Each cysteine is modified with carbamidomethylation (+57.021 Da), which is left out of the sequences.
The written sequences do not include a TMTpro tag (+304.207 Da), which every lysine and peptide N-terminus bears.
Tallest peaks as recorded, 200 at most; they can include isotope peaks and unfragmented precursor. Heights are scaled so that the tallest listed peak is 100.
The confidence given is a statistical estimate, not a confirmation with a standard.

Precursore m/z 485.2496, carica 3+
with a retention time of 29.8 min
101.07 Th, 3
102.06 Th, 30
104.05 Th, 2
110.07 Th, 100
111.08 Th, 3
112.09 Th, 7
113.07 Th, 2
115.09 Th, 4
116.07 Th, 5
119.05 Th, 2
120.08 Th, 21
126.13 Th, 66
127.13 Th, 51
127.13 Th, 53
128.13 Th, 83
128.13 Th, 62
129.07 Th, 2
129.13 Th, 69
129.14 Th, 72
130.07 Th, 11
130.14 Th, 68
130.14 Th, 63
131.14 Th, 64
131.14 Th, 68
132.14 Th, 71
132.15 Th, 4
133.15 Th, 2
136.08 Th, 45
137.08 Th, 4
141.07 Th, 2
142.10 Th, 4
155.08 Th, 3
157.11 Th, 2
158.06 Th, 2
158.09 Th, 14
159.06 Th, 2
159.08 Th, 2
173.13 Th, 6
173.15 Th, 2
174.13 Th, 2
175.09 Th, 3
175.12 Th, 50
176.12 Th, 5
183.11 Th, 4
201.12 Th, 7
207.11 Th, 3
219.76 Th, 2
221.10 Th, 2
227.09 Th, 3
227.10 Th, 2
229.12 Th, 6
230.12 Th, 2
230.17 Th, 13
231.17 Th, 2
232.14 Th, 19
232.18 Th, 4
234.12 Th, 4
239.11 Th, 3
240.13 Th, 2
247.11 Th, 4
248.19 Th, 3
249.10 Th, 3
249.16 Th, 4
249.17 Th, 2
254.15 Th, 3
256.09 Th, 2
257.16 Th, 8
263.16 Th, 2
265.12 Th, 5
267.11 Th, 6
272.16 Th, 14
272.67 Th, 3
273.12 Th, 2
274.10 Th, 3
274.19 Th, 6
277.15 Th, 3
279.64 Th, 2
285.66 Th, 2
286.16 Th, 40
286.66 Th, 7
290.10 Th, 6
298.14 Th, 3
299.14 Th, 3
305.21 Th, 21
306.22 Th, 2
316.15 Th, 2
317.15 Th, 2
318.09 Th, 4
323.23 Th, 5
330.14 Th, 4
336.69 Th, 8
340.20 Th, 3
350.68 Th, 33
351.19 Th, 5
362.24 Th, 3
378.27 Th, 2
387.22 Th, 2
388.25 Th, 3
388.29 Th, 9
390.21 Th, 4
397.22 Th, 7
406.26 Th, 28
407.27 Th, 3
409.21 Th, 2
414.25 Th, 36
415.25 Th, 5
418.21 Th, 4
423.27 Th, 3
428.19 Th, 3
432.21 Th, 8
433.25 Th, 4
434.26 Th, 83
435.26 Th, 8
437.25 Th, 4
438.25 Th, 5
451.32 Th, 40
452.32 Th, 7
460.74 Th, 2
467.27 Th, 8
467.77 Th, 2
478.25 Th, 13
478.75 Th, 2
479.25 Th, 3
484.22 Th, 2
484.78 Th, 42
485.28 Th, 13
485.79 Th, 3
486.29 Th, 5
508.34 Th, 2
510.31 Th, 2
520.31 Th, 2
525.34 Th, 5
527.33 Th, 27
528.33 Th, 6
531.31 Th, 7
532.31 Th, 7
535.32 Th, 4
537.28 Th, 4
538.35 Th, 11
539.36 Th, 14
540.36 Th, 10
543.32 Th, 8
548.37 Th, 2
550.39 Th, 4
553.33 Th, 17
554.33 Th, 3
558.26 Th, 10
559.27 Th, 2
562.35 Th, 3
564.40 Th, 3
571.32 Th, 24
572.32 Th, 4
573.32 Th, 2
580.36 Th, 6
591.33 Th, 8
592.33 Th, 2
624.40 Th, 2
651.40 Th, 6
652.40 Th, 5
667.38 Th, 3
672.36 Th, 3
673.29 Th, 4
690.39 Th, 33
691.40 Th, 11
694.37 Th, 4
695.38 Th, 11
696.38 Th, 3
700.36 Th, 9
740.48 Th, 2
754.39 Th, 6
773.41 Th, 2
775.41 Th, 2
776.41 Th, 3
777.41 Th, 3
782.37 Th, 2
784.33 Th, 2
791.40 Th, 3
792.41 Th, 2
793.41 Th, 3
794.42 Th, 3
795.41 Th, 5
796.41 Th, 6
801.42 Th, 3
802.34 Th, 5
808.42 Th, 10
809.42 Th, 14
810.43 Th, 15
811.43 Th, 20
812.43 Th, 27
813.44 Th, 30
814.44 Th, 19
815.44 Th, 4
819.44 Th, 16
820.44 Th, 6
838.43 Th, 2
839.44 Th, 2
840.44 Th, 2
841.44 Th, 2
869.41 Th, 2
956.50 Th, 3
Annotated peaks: 175.12 y(1) +R, 274.19 y(2) +V, 478.25 y(4) +GM[+15.9949], 591.33 y(5) +I, 754.39 y(6) +Y, 434.26 b(1) +E, 571.32 b(2) +H, 286.16 b(2) 2+, 700.36 b(3) +E, 350.68 b(3) 2+, 432.21 b(4) 2+ +Y, 157.11 y(1)-H2O, 158.09 y(1)-NH3, 257.16 y(2)-NH3, 414.25 y(4)-CH4SO, 527.33 y(5)-CH4SO, 690.39 y(6)-CH4SO, 819.44 y(7)-CH4SO, 956.50 y(8)-CH4SO, 277.15 b(2)-H2O 2+, 406.26 a(1), 543.32 a(2), 672.36 a(3), 239.11 internal HE-CO, 249.10 internal HE-H2O, 267.11 internal HE, 102.06 imm(E), 104.05 imm(M), 110.07 imm(H), 112.09 imm(R-NH3), 136.08 imm(Y), 305.21 whole tag, 126.13 tag reporter, 127.13 tag reporter, 127.13 tag reporter, 128.13 tag reporter, 128.13 tag reporter, 129.13 tag reporter, 129.14 tag reporter, 130.14 tag reporter, 130.14 tag reporter, 131.14 tag reporter, 131.14 tag reporter, 132.14 tag reporter, 132.15 tag reporter, 133.15 tag reporter, 111.08 imm(H) iso1, 137.08 imm(Y) iso1, 176.12 y(1) iso1, 286.66 b(2) 2+ iso1, 306.22 whole tag iso1, 351.19 b(3) 2+ iso1, 407.27 a(1) iso1, 415.25 y(4)-CH4SO iso1, 435.26 b(1) iso1, 479.25 y(4) iso1, 528.33 y(5)-CH4SO iso1, 572.32 b(2) iso1, 573.32 b(2) iso2, 592.33 y(5) iso1, 691.40 y(6)-CH4SO iso1, 820.44 y(7)-CH4SO iso1
Best match: EHEYIGM[+15.9949]VR - 0.90
Chemical formula: C57[13C]7H101N15[15N]2O19S
Monoisotopic mass: 1452.7356 Da
Precursor error: -5.9 ppm
Explained intensity: 66%
Cleavages seen: 7 of 8
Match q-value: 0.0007
Protein match: Geranylgeranyl diphosphate reductase, chloroplastic (CHLP, Q9CA67)
Residues: 138-146
Protein's organism: Arabidopsis thaliana
Neutral mass: 1452.727 Da
Order not fixed by the main ion series: G6-M7

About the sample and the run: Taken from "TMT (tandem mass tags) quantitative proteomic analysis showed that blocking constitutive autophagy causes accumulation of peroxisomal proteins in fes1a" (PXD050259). Organism(s): Arabidopsis thaliana. Experimental condition: material: seedlings; medium: MS solid medium. For digestion, trypsin was used. Tandem mass spectra were obtained on Q Exactive HF by means of HCD fragmentation.